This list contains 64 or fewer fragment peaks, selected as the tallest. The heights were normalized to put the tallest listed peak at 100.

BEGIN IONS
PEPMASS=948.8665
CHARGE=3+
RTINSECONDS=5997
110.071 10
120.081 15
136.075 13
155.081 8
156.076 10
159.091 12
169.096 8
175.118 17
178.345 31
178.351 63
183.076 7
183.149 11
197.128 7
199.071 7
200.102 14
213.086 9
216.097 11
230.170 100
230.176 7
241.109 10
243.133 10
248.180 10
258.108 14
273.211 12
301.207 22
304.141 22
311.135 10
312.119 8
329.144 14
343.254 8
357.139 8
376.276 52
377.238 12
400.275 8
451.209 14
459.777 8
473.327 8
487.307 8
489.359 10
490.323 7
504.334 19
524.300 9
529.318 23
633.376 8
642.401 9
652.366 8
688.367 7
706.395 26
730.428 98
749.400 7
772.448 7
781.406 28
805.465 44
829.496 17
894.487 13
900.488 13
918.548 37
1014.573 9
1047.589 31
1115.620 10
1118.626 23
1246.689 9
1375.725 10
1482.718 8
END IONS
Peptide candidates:
- (tmt)-FLSEVLEAQEAQSQLLVPEQK(tmt) | highly likely, 90%
PTMs: a TMT 6/10/11-plex tag on the N-terminus and a TMT 6/10/11-plex tag on K21
Chemical formula: C122[13C]8H212N28[15N]2O40
Mass error: +3.2 ppm
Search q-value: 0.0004
Protein: Inositol polyphosphate 5-phosphatase OCRL (Ocrl, Q6NVF0)
Protein's organism: Mus musculus
Measured neutral mass: 2843.578 Da
Order not shown by the fragments: S3-E4, A11-L16
Annotation: {"120.081": "immonium F", "230.170": "cleaved tag", "311.135": "int(EAQ-H2O)", "329.144": "int(EAQ)", "376.276": "y1", "377.238": "b1", "487.307": "y2-NH3", "490.323": "b2", "504.334": "y2", "633.376": "y3", "706.395": "b4", "730.428": "y4", "805.465": "b5", "829.496": "y5", "918.548": "b6", "1047.589": "b7", "1118.626": "b8", "1246.689": "b9", "1375.725": "b10"}

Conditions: The study's record names Homo sapiens and Mus musculus. The sample: material: patient-derived xenograft tumor; clinical group: ER-positive breast cancer; fraction: 05. The enzyme used for digestion was trypsin. MS instrument: LTQ Orbitrap | fragmentation: HCD.